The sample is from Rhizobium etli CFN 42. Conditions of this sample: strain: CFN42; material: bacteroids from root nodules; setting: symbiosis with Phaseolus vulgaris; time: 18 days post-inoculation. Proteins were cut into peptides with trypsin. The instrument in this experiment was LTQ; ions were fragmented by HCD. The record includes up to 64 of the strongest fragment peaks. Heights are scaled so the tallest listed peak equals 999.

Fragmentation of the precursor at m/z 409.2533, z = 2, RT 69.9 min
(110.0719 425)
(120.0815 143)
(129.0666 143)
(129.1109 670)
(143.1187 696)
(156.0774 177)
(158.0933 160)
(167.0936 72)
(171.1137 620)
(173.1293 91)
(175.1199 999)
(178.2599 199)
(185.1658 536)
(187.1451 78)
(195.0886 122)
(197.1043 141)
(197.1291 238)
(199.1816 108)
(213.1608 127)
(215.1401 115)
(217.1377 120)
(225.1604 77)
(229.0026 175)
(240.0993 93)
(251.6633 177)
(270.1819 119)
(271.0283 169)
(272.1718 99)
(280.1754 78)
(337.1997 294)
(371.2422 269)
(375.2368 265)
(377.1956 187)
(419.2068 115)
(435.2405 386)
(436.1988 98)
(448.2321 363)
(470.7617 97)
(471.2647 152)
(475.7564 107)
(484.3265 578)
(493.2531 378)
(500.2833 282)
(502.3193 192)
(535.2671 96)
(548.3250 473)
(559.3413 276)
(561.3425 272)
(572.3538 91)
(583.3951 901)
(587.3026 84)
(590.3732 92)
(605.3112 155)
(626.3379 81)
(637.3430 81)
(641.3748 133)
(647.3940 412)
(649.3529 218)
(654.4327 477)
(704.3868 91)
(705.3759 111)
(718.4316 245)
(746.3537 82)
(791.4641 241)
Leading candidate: VAVLLM[Oxidation]R, almost certain, 98%
Explained intensity: 41% | Bond coverage: 5 of 6 | Species: Rhizobium etli | Stretches of unproven order: L5-M6
Peak labels:
ion	m/z
a(2)+	143.12
y(1)-NH3+	158.09
b(2)+	171.11
y(1)+	175.12
b(3)+	270.18
y(3)-CH4SO+	371.24
y(3)+	435.24
y(4)-CH4SO+	484.33
y(4)+	548.33
y(5)-CH4SO+	583.40
y(5)+	647.39
y(6)-CH4SO+	654.43
y(6)+	718.43